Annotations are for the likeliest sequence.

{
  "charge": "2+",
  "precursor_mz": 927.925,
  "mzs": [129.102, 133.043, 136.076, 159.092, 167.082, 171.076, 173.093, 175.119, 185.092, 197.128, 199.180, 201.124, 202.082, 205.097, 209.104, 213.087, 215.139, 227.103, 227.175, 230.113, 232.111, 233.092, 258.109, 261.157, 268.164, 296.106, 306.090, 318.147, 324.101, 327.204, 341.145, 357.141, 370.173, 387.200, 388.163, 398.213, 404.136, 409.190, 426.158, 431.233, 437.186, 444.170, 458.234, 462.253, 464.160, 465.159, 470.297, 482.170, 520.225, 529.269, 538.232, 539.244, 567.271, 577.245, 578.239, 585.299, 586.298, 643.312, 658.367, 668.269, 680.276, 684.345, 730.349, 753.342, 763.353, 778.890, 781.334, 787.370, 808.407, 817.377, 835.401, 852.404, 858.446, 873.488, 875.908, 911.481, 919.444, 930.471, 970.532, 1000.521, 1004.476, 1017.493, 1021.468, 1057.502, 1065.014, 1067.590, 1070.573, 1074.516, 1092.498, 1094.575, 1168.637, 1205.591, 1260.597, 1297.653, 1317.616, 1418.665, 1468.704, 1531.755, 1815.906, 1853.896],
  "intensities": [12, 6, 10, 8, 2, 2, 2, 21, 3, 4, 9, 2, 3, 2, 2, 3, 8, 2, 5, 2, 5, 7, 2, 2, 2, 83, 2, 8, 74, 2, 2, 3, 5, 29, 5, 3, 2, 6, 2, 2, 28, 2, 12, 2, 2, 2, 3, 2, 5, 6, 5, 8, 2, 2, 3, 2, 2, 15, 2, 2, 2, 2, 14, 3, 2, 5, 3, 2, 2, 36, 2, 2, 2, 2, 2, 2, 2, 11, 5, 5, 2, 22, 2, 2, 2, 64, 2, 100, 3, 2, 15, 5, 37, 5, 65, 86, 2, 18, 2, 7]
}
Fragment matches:
175.119,y1
387.200,y3
458.234,y4
529.269,y5
586.298,y6
643.312,y7
730.349,y8
817.377,y9
409.190,y9++
930.471,y10
1017.493,y11
1074.516,y12
1260.597,y13
1317.616,y14
1418.665,y15
1531.755,y16
324.101,b2
437.186,b3
538.232,b4
781.334,b6
370.173,y3-NH3
1057.502,y12-NH3
306.090,b2-H2O
520.225,b4-H2O
577.245,b5-H2O
133.043,a1
296.106,a2
753.342,a6
185.092,PD-CO internal
197.128,IT-H2O internal
201.124,SL internal
202.082,SGG internal
213.087,PD internal
215.139,IT internal
388.163,GWGS internal
136.076,immonium Y
159.092,immonium W
Ranking: {"C[+57.0215]YITGWGSLSSGGAAPDR": "99%"}
Mods: carbamidomethylation on C1
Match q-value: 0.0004
Protein match: Peptidase S1 domain-containing protein (NEMVEDRAFT_v1g85362, A7RKX5)
Residues: 130-147
Neutral mass: 1853.835 Da
Order not fixed by the main ion series: C1-Y2, P16-D17

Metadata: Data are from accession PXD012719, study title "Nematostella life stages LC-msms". Organism(s): Nematostella vectensis. Digestion was done with trypsin. Recorded on Q Exactive. Note that fragments of known charge are reported as if singly charged.